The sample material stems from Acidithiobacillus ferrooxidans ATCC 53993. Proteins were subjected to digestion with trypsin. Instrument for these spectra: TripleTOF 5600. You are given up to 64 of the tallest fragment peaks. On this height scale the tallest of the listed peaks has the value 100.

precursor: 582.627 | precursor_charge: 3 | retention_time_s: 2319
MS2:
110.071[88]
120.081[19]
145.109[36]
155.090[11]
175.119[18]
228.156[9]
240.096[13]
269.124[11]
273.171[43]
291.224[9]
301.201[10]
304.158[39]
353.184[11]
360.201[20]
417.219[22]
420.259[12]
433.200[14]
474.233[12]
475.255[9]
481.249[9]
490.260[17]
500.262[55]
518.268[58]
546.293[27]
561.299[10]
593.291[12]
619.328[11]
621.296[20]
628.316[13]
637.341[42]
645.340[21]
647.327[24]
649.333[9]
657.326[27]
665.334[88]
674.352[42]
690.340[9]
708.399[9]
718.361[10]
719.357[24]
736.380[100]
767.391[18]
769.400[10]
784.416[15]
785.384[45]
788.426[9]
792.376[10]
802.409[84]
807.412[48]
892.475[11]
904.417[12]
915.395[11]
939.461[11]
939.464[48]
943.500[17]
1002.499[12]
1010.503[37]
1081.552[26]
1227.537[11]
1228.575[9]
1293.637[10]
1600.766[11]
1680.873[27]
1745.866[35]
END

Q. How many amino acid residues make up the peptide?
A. 14 residues.

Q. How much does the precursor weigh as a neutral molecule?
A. In daltons, 1744.859, from (m/z − 1.00728) × 3.

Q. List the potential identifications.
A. (+144.10)-QSGTFAAHQQLEER (99%)

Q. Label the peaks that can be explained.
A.
- 175.119: y1
- 304.158: y2
- 433.200: y3
- 546.293: y4
- 674.352: y5
- 802.409: y6
- 939.464: y7
- 1010.503: y8
- 1081.552: y9
- 273.171: b1
- 360.201: b2
- 417.219: b3
- 518.268: b4
- 665.334: b5
- 736.380: b6
- 807.412: b7
- 657.326: y5-NH3
- 785.384: y6-NH3
- 500.262: b4-H2O
- 647.327: b5-H2O
- 718.361: b6-H2O
- 719.357: b6-NH3
- 637.341: a5
- 1745.866: prec
- 110.071: Imm-H
- 120.081: Imm-F
- 145.109: tag ion

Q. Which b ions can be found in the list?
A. b1, b2, b3, b4, b5, b6 and b7.

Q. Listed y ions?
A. y1, y2, y3, y4, y5, y6, y7, y8 and y9.

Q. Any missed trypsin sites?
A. It has none.

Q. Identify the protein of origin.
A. Large ribosomal subunit assembly factor BipA (typA, A0A2W1KPC9), residues 28 to 41 (shared; other genes: 1).